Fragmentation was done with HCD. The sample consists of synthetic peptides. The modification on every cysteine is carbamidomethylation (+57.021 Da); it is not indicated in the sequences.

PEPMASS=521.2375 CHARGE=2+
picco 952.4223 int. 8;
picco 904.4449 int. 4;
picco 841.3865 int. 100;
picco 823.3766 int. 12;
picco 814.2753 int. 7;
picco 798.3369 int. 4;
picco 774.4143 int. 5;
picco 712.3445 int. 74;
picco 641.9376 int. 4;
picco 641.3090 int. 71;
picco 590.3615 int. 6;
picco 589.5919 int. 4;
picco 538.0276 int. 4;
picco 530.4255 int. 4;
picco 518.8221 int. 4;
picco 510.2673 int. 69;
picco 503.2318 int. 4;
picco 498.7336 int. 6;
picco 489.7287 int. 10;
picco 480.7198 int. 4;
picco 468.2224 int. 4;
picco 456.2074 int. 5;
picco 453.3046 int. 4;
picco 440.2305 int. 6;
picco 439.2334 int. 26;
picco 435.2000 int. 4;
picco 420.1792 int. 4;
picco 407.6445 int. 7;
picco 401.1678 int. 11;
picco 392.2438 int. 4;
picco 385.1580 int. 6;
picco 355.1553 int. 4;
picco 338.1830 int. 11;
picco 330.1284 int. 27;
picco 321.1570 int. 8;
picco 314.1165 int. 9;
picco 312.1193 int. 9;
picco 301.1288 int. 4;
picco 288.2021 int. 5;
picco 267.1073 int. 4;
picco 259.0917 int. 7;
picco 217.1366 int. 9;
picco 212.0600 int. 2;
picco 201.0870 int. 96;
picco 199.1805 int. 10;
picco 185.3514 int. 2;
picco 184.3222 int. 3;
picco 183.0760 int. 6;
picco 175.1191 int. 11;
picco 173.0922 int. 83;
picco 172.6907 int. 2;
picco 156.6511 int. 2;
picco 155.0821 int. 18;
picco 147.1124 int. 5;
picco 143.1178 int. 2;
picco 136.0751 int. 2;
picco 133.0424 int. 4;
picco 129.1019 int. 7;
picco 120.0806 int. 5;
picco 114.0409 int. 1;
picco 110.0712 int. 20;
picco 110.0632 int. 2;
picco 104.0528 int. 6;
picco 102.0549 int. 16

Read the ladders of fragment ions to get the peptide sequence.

The uncharged mass of the precursor at m/z 521.2375 (2+) is 1040.460 Da.

y-ion ladder, read starting at the C-terminus, from H2O plus a proton (19.018):
y1 175.1191: +156.1013 = R
y2 338.1830: +163.0639 = Y
y3 439.2334: +101.0504 = T
y4 510.2673: +71.0339 = A
y5 641.3090: +131.0417 = M
y6 712.3445: +71.0355 = A
y7 841.3865: +129.0420 = E
The whole peptide (MH+) lies 200.08 above the last y ion, matching a gap (could be A + E, in either order)

Reading from the N-terminal end, the b series starts at a proton (1.007):
b2 201.0870: +200.0797 = a gap (could be A + E, in either order)
b3 330.1284: +129.0414 = E
b4 401.1678: +71.0394 = A

What the steps support is <200.0797>EAMATYR; they leave the rest open.

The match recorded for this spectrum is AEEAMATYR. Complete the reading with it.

200.0797 Da is AE, whose residues add up to 200.080.
The whole peptide comes to 1040.460 Da, against 1040.460 measured.

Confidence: 99%
Peak labels:
y1: 175.1191
y2: 338.1830
y3: 439.2334
y4: 510.2673
y5: 641.3090
y5^2: 321.1570
y6: 712.3445
y7: 841.3865
b2: 201.0870
b3: 330.1284
b4: 401.1678
y7-H2O: 823.3766
y8-H2O: 952.4223
b2-H2O: 183.0760
b3-H2O: 312.1193
a2: 173.0922
int(EE): 259.0917
imm. E: 102.0549
imm. M: 104.0528
imm. Y: 136.0751